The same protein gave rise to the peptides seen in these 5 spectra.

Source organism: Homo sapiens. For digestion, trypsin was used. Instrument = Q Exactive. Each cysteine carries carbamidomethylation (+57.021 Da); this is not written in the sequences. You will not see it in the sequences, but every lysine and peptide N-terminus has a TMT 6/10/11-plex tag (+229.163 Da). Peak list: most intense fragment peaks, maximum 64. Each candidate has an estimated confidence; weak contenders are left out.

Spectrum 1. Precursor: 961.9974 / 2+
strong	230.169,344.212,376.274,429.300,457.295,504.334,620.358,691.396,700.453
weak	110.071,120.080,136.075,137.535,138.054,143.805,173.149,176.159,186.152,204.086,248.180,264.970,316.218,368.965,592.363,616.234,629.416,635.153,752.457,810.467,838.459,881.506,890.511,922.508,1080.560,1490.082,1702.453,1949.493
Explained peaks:
m/z 120.080: immonium F
m/z 136.075: immonium Y
m/z 230.169: cleaved tag
m/z 316.218: a1
m/z 344.212: b1
m/z 376.274: y1
m/z 429.300: a2
m/z 457.295: b2
m/z 504.334: y2
m/z 592.363: a3
m/z 620.358: b3
m/z 691.396: b4
m/z 700.453: y4
m/z 810.467: a5
m/z 838.459: b5
ID: NIYAFM[+15.9949]GT[+79.9663]PVQK (confidence 99%)

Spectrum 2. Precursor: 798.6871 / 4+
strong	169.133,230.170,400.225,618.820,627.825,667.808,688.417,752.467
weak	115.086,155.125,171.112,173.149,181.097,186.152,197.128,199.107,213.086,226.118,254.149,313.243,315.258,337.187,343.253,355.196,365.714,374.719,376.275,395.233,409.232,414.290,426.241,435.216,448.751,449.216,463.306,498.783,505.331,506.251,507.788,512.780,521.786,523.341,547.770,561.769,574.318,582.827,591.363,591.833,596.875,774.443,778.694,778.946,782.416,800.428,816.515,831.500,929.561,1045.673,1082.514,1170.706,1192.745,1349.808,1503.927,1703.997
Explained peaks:
m/z 169.133: int(PV-CO)
m/z 171.112: int(TP-CO)
m/z 181.097: int(TP-H2O)
m/z 197.128: int(PV)
m/z 199.107: int(TP)
m/z 213.086: int(PD)
m/z 226.118: int(PQ)
m/z 230.170: cleaved tag
m/z 254.149: int(PVG)
m/z 315.258: a1
m/z 343.253: b1
m/z 355.196: int(PVGT)
m/z 365.714: b4^2
m/z 376.275: y1
m/z 400.225: b5-H3PO4^2
m/z 414.290: b2
m/z 448.751: b6-H3PO4^2
m/z 449.216: b5^2
m/z 463.306: y2
m/z 505.331: int(FK)
m/z 512.780: b7-H3PO4^2
m/z 523.341: y5^2
m/z 561.769: b7^2
m/z 574.318: b3
m/z 591.363: y3
m/z 596.875: y6^2
m/z 618.820: b9-H3PO4^2
m/z 667.808: b9^2
m/z 688.417: y4
m/z 752.467: y9^2
m/z 816.515: int(PTIFK)
m/z 831.500: y11^2
m/z 929.561: y13^2
m/z 1045.673: y5
m/z 1192.745: y6
m/z 1503.927: y9
ID: IACRS[+79.9663]PQPDPVGTPTIFKPQSK (confidence 99%)

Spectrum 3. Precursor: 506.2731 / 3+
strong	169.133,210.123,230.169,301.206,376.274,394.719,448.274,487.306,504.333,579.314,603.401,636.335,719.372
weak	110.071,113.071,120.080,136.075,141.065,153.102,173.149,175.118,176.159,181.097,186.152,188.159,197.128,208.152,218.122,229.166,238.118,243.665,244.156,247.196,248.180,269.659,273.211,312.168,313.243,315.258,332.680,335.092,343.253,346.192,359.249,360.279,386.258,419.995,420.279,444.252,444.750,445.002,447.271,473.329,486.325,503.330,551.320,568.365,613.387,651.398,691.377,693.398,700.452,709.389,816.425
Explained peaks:
m/z 120.080: immonium F
m/z 169.133: int(PV-CO)
m/z 197.128: int(PV)
m/z 230.169: cleaved tag
m/z 244.156: y2-NH3^2
m/z 273.211: a1
m/z 301.206: b1
m/z 359.249: y1-NH3
m/z 376.274: y1
m/z 420.279: a2
m/z 448.274: b2
m/z 486.325: y2-H2O
m/z 487.306: y2-NH3
m/z 504.333: y2
m/z 551.320: a3
m/z 579.314: b3
m/z 603.401: y3
m/z 636.335: b4
m/z 700.452: y4
m/z 719.372: b5-H3PO4
m/z 816.425: b6-H3PO4
ID: AFMGT[+79.9663]PVQK (confidence 99%)

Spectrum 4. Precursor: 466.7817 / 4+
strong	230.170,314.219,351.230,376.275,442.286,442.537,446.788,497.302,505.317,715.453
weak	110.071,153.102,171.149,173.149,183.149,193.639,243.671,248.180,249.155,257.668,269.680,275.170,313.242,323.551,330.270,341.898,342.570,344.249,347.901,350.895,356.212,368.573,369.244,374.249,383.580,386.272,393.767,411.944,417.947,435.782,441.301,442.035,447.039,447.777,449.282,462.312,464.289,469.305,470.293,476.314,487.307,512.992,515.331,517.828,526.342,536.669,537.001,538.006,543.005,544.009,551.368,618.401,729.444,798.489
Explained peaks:
m/z 193.639: b1^2
m/z 230.170: cleaved tag
m/z 249.155: b2-NH3^2
m/z 257.668: b2^2
m/z 323.551: b4^3
m/z 376.275: y1
m/z 386.272: b1
m/z 442.286: prec-H3PO4^4
m/z 442.537: prec-H3PO4^4 iso1
m/z 476.314: b4-NH3^2
m/z 487.307: y2-H2O
m/z 497.302: b2-NH3
m/z 505.317: y2
m/z 526.342: b5-H3PO4^2
m/z 618.401: y3
m/z 715.453: y4
m/z 798.489: y5-H3PO4
ID: RQPKT[+79.9663]PLEK (confidence 99%)

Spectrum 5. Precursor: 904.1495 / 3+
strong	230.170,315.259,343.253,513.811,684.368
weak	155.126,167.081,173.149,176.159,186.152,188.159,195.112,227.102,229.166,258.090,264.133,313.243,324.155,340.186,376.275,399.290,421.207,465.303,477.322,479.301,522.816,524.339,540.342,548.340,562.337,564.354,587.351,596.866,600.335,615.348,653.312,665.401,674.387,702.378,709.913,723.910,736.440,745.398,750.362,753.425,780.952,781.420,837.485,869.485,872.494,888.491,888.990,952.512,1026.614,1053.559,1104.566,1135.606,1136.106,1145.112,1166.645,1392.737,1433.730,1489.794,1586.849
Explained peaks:
m/z 195.112: int(PP)
m/z 227.102: int(PE)
m/z 230.170: cleaved tag
m/z 258.090: int(PC)
m/z 315.259: a1
m/z 324.155: int(PPE)
m/z 340.186: int(PEL)
m/z 343.253: b1
m/z 376.275: y1
m/z 421.207: int(PPPE)
m/z 477.322: y2
m/z 479.301: b4^2
m/z 513.811: b5-H3PO4^2
m/z 562.337: b6-H3PO4^2
m/z 564.354: y3
m/z 600.335: b3
m/z 615.348: int(PCK)
m/z 653.312: int(PPELTD)
m/z 665.401: y4
m/z 723.910: b9-H3PO4^2
m/z 736.440: y5
m/z 745.398: y12^2
m/z 837.485: y6
m/z 888.491: b12-H3PO4^2
m/z 888.990: b12-H3PO4^2 iso1
m/z 952.512: y7
m/z 1026.614: b5-H3PO4
m/z 1053.559: y8
m/z 1135.606: y17-H3PO4^2
m/z 1136.106: y17-H3PO4^2 iso1
m/z 1166.645: y9
m/z 1392.737: y11
m/z 1489.794: y12
m/z 1586.849: y13
ID: IPCKS[+79.9663]PPPELTDTATSTK (confidence 99%)

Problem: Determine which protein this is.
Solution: Proliferation marker protein Ki-67 (MKI67, P46013).